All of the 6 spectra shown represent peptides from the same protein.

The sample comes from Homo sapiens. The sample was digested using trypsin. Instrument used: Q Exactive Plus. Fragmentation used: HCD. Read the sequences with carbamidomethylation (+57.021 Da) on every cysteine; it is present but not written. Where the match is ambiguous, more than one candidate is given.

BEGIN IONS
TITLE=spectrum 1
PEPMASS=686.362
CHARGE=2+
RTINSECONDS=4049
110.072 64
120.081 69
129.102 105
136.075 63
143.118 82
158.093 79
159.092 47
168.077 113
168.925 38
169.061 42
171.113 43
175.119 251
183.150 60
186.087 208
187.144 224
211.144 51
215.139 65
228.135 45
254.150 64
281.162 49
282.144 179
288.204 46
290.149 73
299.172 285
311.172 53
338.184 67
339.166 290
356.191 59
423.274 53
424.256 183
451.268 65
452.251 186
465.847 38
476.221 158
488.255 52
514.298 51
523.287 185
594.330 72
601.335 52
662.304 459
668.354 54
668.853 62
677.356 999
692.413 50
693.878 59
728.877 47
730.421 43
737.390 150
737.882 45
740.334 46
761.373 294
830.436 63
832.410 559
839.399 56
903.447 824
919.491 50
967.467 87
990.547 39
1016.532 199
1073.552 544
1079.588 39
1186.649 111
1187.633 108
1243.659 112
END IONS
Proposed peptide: QGLGLAAVWWDR
Chance of being right: 99%
Next best: none
Peak identities:
143.12: internal GL-CO
158.09: a2
159.09: imm W
168.08: b2-H2O
169.06: b2-NH3
171.11: internal GL
175.12: y1
186.09: b2
228.14: internal GLG
281.16: b3-H2O
282.14: b3-NH3
290.15: y2
299.17: b3
338.18: b4-H2O
339.17: b4-NH3
356.19: b4
451.27: b5-H2O
452.25: b5-NH3
476.22: y3
523.29: b6-NH3
594.33: b7-NH3
662.30: y4
677.36: precursor-H2O++
692.41: b8-H2O
761.37: y5
832.41: y6
903.45: y7
1016.53: y8
1073.55: y9
1243.66: y11

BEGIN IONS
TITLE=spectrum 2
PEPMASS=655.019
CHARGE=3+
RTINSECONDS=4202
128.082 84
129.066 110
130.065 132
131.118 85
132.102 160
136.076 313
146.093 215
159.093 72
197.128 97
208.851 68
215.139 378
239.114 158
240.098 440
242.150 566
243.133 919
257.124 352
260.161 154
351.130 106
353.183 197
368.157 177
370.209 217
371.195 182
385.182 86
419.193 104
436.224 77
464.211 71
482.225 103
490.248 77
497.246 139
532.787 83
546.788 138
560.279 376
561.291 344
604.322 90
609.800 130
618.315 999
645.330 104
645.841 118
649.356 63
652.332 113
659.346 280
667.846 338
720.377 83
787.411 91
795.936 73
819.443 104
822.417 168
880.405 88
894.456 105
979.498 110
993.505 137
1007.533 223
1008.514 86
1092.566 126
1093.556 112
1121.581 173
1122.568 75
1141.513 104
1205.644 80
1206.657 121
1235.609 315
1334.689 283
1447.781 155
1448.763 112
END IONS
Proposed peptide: LELCAVHALNNVLQQQL
Chance of being right: 99%
Next best: none
Peak identities:
132.10: y1
215.14: a2
242.15: y2-H2O
243.13: b2
257.12: internal QQ
260.16: y2
370.21: y3-H2O
371.20: y3-NH3
385.18: internal QQQ
561.29: b10++
609.80: b11-NH3++
618.32: b11++
667.85: b12++
894.46: b8
1007.53: b9
1121.58: b10
1235.61: b11
1334.69: b12
1447.78: b13

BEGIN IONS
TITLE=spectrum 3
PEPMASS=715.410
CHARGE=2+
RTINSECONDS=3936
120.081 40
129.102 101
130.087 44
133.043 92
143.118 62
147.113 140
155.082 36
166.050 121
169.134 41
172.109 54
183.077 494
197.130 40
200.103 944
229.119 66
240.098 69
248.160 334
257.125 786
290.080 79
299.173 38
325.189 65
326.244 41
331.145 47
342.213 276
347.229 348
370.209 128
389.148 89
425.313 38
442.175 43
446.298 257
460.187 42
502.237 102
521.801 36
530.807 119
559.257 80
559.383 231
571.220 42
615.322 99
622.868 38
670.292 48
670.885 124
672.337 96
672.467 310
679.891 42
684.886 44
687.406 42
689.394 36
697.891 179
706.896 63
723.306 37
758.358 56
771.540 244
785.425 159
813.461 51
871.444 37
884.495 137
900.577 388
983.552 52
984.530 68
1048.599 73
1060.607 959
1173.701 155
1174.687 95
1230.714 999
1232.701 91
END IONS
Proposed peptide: AQGLCEVLLVVTK
Chance of being right: 99%
Next best: none
Peak identities:
129.10: y1-H2O
130.09: y1-NH3
133.04: imm C(cam)
147.11: y1
172.11: a2
183.08: b2-NH3
200.10: b2
229.12: internal EV
240.10: b3-NH3
248.16: y2
257.13: b3
290.08: internal CE
299.17: internal QGL
326.24: internal VLL
331.15: internal GLC
342.21: a4
347.23: y3
370.21: b4
389.15: internal CEV
425.31: internal VLLV
446.30: y4
460.19: internal GLCE
502.24: internal LCEV
521.80: y9-H2O++
530.81: y9++
559.38: y5
670.89: y12-H2O++
672.47: y6
679.89: y12++
706.90: precursor-NH3++
758.36: b7
771.54: y7
871.44: b8
900.58: y8
1060.61: y9
1173.70: y10
1230.71: y11

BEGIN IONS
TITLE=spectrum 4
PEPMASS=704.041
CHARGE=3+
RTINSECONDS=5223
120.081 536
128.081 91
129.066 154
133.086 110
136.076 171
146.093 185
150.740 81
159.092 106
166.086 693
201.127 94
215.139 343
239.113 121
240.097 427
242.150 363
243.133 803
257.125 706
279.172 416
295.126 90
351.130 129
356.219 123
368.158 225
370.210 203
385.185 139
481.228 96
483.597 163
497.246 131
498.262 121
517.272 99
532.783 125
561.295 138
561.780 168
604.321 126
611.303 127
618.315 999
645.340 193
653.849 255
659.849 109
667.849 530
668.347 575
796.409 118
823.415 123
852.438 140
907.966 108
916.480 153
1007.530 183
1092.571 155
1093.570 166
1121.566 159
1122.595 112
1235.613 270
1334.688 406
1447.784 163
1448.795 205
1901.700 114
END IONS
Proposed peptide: LELCAVHALNNVLQQQLF
Chance of being right: 99%
Next best: none
Peak identities:
120.08: imm F
166.09: y1
215.14: a2
242.15: internal LQ
243.13: b2
257.13: internal QQ
279.17: y2
356.22: b3
370.21: internal LQQ
385.19: internal QQQ
561.30: b10++
618.32: b11++
667.85: b12++
668.35: b6-H2O
823.42: b7
852.44: b15++
907.97: b16-NH3++
916.48: b16++
1007.53: b9
1121.57: b10
1235.61: b11
1334.69: b12
1447.78: b13
1448.80: b13 isotope

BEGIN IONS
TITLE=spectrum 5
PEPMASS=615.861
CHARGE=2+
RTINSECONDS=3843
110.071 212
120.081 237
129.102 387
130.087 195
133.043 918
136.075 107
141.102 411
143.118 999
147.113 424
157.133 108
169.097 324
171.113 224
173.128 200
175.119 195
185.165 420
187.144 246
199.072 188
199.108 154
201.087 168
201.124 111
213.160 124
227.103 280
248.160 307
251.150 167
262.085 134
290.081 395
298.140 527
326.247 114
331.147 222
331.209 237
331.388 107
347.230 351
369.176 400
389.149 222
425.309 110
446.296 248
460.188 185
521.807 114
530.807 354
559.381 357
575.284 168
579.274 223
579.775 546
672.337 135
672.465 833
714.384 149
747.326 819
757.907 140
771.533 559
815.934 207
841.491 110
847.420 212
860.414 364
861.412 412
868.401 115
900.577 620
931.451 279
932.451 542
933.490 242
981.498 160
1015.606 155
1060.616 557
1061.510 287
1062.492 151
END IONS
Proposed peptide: GLCEVLLVVTK
Chance of being right: 99%
Next best: none
Peak identities:
129.10: y1-H2O
130.09: y1-NH3
133.04: imm C(cam)
143.12: a2
147.11: y1
171.11: b2
248.16: y2
331.15: b3
347.23: y3
389.15: internal CEV
425.31: internal VLLV
446.30: y4
460.19: b4
521.81: y9-H2O++
530.81: y9++
559.38: y5
672.34: b6
672.47: y6
771.53: y7
900.58: y8
1060.62: y9

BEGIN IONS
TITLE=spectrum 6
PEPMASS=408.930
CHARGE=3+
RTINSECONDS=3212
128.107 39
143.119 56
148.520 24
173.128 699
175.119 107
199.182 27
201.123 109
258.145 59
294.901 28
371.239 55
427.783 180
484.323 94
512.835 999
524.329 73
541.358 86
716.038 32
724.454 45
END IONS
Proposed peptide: SLGLLSLPLRR
Chance of being right: 99%
Next best: none
Peak identities:
173.13: a2
175.12: y1
201.12: b2
258.15: b3
371.24: y6++
427.78: y7++
484.32: y8++
512.84: y9++
524.33: y4-NH3
541.36: y4
724.45: y6-NH3

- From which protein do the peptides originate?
  Josephin-2 (JOSD2, Q8TAC2).

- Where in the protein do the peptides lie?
  LELCAVHALNNVLQQQL (21-37), LELCAVHALNNVLQQQLF (21-38), QGLGLAAVWWDR (78-89), SLGLLSLPLRR (113-123), AQGLCEVLLVVTK (164-176), GLCEVLLVVTK (166-176).

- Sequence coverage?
  54 of 188 residues covered (29%).